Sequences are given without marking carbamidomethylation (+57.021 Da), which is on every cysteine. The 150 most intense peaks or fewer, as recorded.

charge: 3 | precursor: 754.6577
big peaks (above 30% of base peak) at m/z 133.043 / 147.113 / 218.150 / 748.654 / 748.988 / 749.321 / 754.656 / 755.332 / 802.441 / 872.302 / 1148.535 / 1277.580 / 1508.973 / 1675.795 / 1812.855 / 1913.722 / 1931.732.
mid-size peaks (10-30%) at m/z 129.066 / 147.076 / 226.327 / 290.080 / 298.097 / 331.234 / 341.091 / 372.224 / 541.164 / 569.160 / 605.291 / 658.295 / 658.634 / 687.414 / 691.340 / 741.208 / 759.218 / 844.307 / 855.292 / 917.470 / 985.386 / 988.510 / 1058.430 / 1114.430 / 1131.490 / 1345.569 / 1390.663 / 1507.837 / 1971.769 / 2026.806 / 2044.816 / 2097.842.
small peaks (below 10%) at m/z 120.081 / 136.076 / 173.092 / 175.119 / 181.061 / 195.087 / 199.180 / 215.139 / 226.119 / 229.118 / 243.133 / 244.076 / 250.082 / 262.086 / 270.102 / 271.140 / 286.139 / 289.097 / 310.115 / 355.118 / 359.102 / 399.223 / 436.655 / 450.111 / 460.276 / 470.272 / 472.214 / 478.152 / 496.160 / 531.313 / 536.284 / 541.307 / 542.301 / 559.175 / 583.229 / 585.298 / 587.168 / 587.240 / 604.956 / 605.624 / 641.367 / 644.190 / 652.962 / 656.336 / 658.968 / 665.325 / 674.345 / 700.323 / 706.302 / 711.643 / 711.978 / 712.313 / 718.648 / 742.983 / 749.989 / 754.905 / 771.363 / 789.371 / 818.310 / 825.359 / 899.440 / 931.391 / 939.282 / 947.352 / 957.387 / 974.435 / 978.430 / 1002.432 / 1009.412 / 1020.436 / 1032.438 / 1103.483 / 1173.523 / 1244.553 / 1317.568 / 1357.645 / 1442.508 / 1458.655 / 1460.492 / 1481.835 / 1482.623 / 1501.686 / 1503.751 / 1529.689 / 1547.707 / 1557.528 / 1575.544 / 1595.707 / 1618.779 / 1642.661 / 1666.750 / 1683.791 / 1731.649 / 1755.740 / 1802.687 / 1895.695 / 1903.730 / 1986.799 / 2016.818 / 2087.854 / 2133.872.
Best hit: ECCHGDLLECADDRAELAK [99%]
Modifications: only the fixed ones | Molecular formula: C89H144N28O35S3 | Calculated mass: 2260.9511 Da | Bond coverage: 18 of 18 | Protein: Albumin (Alb, P02770) | Position in protein: 268-286 | Taxon: Rattus norvegicus
Peak identities: 147.11 (y1), 748.99 (prec-H2O^3 iso1), 748.65 (prec-H2O^3), 749.32 (prec-H2O^3 iso2), 218.15 (y2), 1148.54 (y10), 802.44 (y7), 133.04 (imm C(cam)), 1675.80 (y15), 1913.72 (b16-H2O), 1931.73 (b16), 872.30 (b7), 754.66 (prec^3), 1277.58 (y11), 1812.86 (y16), 741.21 (b6-H2O), 985.39 (b8), 759.22 (b6), 988.51 (y9), 290.08 (b2), 2026.81 (b17-H2O), 687.41 (y6), 917.47 (y8), 331.23 (y3), 2044.82 (b17), 1390.66 (y12), 1058.43 (b18^2), 1114.43 (b9), 844.31 (a7), 298.10 (int CH), 2097.84 (b18-H2O), 569.16 (b4-H2O), 658.63 (y17^3 iso1), 1131.49 (prec^2), 658.30 (y17^3), 605.29 (y16^3 iso1), 1503.75 (y13), 711.98 (y18^3 iso1), 286.14 (int GDL), 559.18 (a4), 711.64 (y18^3), 587.17 (b4), 604.96 (y16^3), 712.31 (y18^3 iso2), 1903.73 (a16), 450.11 (b3), 1802.69 (b15), 270.10 (int CH-CO), 310.12 (int HGD), 262.09 (a2), 472.21 (int DRAE), 195.09 (int HG), 658.97 (y17^3 iso2), 2016.82 (a17), 436.66 (b7^2), 957.39 (a8), 644.19 (b5), 1442.51 (b12-H2O), 531.31 (y5), 1618.78 (y14), 243.13 (int LE), 605.62 (y16^3 iso2), 978.43 (y17-NH3^2), 1731.65 (b14), 215.14 (int LE-CO), 1557.53 (b13-H2O), 399.22 (int GDLL), 460.28 (y4), 470.27 (int RAEL), 1575.54 (b13), 355.12 (int CHG), 229.12 (int DL)

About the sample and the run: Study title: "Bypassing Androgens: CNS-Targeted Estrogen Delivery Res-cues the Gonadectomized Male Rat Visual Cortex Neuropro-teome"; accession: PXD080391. The material is from Rattus norvegicus. The sample: strain: Brown Norway; material: visual cortex; treatment: orchiectomy. Proteolytic enzyme: trypsin. Mass spectrometer: Orbitrap Exploris 480.